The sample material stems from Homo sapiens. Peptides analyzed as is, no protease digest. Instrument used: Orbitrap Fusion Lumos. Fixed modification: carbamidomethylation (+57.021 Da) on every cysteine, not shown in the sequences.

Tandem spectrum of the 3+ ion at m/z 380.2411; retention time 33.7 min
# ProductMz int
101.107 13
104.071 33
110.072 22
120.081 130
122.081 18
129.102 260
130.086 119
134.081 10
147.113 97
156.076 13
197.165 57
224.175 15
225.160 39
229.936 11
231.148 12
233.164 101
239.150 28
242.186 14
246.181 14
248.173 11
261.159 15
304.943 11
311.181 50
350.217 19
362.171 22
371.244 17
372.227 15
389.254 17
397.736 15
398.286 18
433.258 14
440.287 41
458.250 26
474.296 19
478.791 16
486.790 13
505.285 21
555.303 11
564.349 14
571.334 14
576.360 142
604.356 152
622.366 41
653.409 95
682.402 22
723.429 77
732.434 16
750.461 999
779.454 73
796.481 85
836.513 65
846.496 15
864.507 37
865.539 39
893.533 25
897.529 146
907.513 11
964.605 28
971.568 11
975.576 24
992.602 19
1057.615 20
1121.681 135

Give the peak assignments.
| m/z | ion |
|---|---|
| 147.113 | y1 +K |
| 246.181 | y2 +V |
| 440.287 | y4 +PP |
| 653.409 | y6 +GR |
| 750.461 | y7 +P |
| 897.529 | y8 +F |
| 242.186 | b2 +KL |
| 389.254 | b3 +F |
| 350.217 | b6++ +PGR |
| 796.481 | b7 +P |
| 893.533 | b8 +P |
| 992.602 | b9 +V |
| 129.102 | y1-H2O |
| 130.086 | y1-NH3 |
| 224.175 | b2-H2O |
| 225.160 | b2-NH3 |
| 371.244 | b3-H2O |
| 372.227 | b3-NH3 |
| 682.402 | b6-NH3 |
| 779.454 | b7-NH3 |
| 975.576 | b9-NH3 |
| 101.107 | a1 |
| 865.539 | a8 |
| 964.605 | a9 |
| 233.164 | int LF-CO |
| 261.159 | int LF |
| 311.181 | int PGR |
| 458.250 | int FPGR |
| 505.285 | int PGRPP |
| 604.356 | int PGRPPV |
| 120.081 | immonium F |

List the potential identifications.
1. KLFPGRPPVK | 0.99

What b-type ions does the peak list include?
b2, b3, b6, b7, b8 and b9.

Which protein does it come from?
Sulfhydryl oxidase 2 (QSOX2, Q6ZRP7), residues 362 to 371.

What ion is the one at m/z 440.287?
The peak at m/z 440.287 is the ion y4, which here means the last 4 residues (PPVK), charge 1+.

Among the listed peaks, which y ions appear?
y1, y2, y4, y6, y7 and y8.